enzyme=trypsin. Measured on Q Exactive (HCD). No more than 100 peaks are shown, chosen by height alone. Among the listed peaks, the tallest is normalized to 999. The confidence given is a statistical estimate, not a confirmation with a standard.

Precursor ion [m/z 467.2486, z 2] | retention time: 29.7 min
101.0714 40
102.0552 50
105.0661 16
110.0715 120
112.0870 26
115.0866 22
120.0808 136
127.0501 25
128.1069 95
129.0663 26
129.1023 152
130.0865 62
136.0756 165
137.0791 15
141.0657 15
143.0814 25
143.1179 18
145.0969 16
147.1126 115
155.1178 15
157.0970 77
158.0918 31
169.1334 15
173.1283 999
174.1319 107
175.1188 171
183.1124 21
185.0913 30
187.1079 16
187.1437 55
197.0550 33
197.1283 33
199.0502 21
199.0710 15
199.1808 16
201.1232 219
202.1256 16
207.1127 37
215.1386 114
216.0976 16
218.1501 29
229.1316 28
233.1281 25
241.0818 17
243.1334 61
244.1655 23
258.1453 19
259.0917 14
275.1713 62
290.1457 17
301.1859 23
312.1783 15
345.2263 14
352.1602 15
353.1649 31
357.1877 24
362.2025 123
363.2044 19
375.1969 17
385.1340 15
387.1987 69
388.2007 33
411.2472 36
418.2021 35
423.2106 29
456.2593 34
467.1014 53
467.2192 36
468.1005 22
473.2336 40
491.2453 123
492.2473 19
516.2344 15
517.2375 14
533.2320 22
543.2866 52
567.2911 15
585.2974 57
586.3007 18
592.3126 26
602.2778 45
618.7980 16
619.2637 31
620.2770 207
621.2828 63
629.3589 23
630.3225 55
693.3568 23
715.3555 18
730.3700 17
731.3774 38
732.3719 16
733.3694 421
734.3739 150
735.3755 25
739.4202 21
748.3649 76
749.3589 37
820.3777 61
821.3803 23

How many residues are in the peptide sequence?
Residues: 9.

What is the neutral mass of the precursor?
932.483 Da, the result of (m/z minus 1.00728) times 2.

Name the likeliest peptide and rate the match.
SILEESGAK
Posterior probability: 99%

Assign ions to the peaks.
a2 at 173.1283, y7 at 733.3694, b2 at 201.1232, y1-H2O at 129.1023, y7 M+1 at 734.3739, y5 at 491.2453, y4 at 362.2025, y1 at 147.1126, int. LE-CO at 215.1386, a2 M+1 at 174.1319, y3 at 275.1713, y1-NH3 at 130.0865, int. LE at 243.1334, Imm-E at 102.0552, y6-H2O at 602.2778, int. GA-CO at 101.0714, y5-H2O at 473.2336, y2 at 218.1501, int. GA at 129.0663, y7 M+2 at 735.3755, b2-H2O at 183.1124, y3-NH3 at 258.1453, y4 M+1 at 363.2044, y5 M+1 at 492.2473, y7-H2O at 715.3555, int. EE-H2O at 241.0818, b2 M+1 at 202.1256, int. SGA at 216.0976, int. EE at 259.0917

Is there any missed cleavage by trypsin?
No missed cleavages.

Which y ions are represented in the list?
y1, y2, y3, y4, y5 and y7.

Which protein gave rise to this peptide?
AT01712p (Dmel\CG11125, Q6NMT8), residues 183 to 191.